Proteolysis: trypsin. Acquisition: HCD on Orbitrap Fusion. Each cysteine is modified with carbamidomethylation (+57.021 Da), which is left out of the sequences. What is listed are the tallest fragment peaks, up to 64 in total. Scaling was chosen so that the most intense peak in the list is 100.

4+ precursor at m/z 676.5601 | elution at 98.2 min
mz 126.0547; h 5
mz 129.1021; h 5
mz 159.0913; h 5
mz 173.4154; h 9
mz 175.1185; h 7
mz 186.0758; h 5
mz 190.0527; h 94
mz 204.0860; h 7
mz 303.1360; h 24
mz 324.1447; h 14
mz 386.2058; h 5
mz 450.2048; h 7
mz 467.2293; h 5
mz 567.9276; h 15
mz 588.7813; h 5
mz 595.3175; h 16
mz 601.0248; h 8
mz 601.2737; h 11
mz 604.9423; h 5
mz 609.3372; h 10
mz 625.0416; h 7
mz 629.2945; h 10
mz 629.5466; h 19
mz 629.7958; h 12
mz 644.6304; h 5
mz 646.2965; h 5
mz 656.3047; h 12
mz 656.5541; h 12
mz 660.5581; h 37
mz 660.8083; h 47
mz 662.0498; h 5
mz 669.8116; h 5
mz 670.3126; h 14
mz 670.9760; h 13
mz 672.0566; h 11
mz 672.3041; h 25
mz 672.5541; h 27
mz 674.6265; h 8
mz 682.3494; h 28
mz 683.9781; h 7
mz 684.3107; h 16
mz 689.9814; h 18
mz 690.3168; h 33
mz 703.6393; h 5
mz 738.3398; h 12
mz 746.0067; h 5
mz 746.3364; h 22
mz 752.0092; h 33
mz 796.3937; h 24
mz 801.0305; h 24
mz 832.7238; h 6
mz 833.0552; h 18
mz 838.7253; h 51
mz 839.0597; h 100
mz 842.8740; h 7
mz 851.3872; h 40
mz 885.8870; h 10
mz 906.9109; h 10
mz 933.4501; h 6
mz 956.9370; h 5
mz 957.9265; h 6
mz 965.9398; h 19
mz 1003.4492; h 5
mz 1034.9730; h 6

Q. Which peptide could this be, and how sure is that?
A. (ac)-M(ox)LFWHTQPEHYNQHNSGSYLR (prob. 99%)

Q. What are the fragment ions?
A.
175.1185: y1+
595.3175: y5+
682.3494: y6+
796.3937: y7+
933.4501: y8+
467.2293: y8++
669.8116: y11++
738.3398: y12++
851.3872: y14++
567.9276: y14+++
965.9398: y16++
689.9814: y17+++
752.0092: y18+++
801.0305: y19+++
601.0248: y19++++
838.7253: y20+++
629.2945: y20++++
190.0527: b1+
303.1360: b2+
450.2048: b3+
885.8870: b13++
674.6265: b15+++
703.6393: b16+++
660.8083: y11-H2O++
842.8740: y14-NH3++
906.9109: y15-NH3++
956.9370: y16-H2O++
386.2058: b3-CH4SO+
660.5581: p-CH4SO++++
672.0566: p-H2O++++
672.3041: p-NH3++++
324.1447: internal WH
159.0913: immonium W
601.2737: y19++++ M+1
629.5466: y20++++ M+1
629.7958: y20++++ M+2
672.5541: p-NH3++++ M+1
690.3168: y17+++ M+1
839.0597: y20+++ M+1